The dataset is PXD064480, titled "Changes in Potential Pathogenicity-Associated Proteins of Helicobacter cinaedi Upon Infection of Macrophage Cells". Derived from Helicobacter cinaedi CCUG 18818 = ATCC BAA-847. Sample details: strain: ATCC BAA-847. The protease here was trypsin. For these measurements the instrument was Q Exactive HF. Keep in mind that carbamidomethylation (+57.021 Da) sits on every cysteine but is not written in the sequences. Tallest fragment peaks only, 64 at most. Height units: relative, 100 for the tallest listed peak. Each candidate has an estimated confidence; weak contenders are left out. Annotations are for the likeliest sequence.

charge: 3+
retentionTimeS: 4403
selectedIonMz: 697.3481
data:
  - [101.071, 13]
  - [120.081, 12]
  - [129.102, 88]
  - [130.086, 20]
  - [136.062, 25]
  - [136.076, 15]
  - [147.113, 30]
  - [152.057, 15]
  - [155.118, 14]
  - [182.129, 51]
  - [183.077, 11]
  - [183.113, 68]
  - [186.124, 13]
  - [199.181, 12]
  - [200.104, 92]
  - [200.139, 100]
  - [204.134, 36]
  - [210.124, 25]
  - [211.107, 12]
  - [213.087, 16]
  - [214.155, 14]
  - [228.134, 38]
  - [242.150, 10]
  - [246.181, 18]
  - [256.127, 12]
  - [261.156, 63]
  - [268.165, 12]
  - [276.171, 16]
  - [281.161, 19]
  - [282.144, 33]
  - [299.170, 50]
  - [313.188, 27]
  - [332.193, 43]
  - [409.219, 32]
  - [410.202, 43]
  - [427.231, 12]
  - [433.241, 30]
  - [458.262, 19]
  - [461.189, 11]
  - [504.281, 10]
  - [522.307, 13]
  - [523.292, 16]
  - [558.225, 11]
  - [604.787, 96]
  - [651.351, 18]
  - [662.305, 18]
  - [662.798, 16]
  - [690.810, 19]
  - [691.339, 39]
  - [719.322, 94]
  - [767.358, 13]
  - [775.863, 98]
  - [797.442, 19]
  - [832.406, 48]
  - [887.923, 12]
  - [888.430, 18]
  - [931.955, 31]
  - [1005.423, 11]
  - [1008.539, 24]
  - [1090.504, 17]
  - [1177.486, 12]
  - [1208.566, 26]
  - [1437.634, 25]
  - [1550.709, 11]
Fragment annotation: 147.113: y1, 204.134: y2, 261.156: y3, 332.193: y4, 433.241: y5, 504.281: y6, 651.351: y7, 1208.566: y13, 604.787: y13++, 662.305: y14++, 690.810: y15++, 1437.634: y16, 719.322: y16++, 1550.709: y17, 775.863: y17++, 832.406: y18++, 931.955: y20++, 228.134: b2, 299.170: b3, 427.231: b4, 129.102: y1-H2O, 130.086: y1-NH3, 186.124: y2-H2O, 767.358: y17-NH3++, 887.923: y19-NH3++, 210.124: b2-H2O, 211.107: b2-NH3, 281.161: b3-H2O, 282.144: b3-NH3, 409.219: b4-H2O, 410.202: b4-NH3, 522.307: b5-H2O, 523.292: b5-NH3, 101.071: a1, 200.139: a2, 691.339: parent-H2O+++, 200.104: internal AQ, 214.155: internal QI-CO, 242.150: internal QI, 313.188: internal AQI, 120.081: Imm-F, 888.430: y19-NH3++ 13C
Peptide candidates: {"QVAQILGGN(deam)GGGRDDFATAGGK": "99%"}
Modified residues: deamidation on N9; Elemental formula: C87H140N28O32; Monoisotopic mass: 2089.0188 Da; Matched intensity: 77%; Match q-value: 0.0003; Species: Helicobacter cinaedi; Precursor neutral mass: 2089.022 Da; Residues whose order the peaks leave open: Q1-V2, G10-D15